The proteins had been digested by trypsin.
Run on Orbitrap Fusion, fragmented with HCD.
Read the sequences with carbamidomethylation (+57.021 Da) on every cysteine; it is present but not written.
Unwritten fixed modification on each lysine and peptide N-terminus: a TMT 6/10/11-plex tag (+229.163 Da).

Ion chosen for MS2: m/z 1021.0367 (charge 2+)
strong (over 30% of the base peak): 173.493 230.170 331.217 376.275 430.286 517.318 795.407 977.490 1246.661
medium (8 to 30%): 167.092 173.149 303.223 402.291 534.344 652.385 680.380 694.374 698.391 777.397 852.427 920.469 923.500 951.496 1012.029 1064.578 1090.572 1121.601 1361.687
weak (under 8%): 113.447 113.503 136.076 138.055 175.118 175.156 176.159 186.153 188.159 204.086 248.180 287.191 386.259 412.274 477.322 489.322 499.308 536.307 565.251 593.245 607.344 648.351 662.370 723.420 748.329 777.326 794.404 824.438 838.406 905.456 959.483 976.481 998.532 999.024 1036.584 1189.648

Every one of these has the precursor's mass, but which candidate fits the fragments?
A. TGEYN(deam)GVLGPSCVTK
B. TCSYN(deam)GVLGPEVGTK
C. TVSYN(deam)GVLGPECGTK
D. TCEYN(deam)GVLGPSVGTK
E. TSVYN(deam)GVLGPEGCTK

Candidate C.

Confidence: 99%
Peaks accounted for:
136.08 imm(Y)
230.17 cleaved tag
303.22 a1
331.22 b1
376.28 y1
402.29 a2
412.27 b2-18
430.29 b2
477.32 y2
489.32 a3
499.31 b3-18
517.32 b3
534.34 y3
652.39 a4
662.37 b4-18
680.38 b4
694.37 y4
777.40 b5-18
795.41 b5
824.44 a6
852.43 b6
920.47 y6
923.50 a7
951.50 b7
959.48 y7-18
977.49 y7
1012.03 parent-18^2+
1036.58 a8
1064.58 b8
1090.57 y8
1121.60 b9
1189.65 y9
1246.66 y10
1361.69 y11